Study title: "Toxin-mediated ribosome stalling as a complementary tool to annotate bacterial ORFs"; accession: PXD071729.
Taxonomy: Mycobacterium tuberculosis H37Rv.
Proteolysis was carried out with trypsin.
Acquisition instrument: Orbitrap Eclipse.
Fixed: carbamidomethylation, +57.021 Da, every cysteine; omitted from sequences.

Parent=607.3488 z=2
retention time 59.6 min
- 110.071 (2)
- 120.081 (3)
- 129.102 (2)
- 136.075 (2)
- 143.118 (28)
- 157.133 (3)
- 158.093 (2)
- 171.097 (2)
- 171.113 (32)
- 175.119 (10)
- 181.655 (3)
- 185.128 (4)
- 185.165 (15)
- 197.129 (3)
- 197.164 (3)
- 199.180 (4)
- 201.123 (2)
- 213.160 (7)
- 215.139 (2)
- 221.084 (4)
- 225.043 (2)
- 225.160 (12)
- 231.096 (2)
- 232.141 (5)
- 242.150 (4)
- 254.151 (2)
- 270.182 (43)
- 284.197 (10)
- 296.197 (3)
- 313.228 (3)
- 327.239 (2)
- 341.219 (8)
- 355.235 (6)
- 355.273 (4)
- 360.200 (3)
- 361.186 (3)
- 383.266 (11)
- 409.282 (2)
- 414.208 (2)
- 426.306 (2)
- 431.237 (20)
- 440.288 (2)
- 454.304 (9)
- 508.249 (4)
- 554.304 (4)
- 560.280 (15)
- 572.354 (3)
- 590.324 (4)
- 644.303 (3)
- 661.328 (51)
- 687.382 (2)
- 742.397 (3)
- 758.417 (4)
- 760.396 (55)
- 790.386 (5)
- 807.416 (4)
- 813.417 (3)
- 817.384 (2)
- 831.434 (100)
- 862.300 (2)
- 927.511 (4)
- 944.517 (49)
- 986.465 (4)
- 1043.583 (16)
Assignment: AVVIAVTEAQGR
Certainty: 0.99
PTMs: none | Precursor error: +0.3 ppm | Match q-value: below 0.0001 | Protein match: Probable arylsulfatase AtsB (Aryl-sulfate sulphohydrolase) (Sulfatase) (atsB, O65931) | Position in protein: 122-133 | Organism: Mycobacterium tuberculosis | Observed mass: 1212.683 Da | Order not fixed by the main ion series: A1-V2
Fragment assignments: 175.119 y1; 232.141 y2; 360.200 y3; 431.237 y4; 560.280 y5; 661.328 y6; 760.396 y7; 831.434 y8; 944.517 y9; 1043.583 y10; 171.113 b2; 270.182 b3; 383.266 b4; 454.304 b5; 158.093 y1-NH3; 414.208 y4-NH3; 644.303 y6-NH3; 813.417 y8-H2O; 143.118 a2; 355.273 a4; 426.306 a5; 157.133 IA-CO internal; 185.128 IA internal; 185.165 VI-CO internal; 201.123 VT internal; 213.160 VI internal; 284.197 VIA internal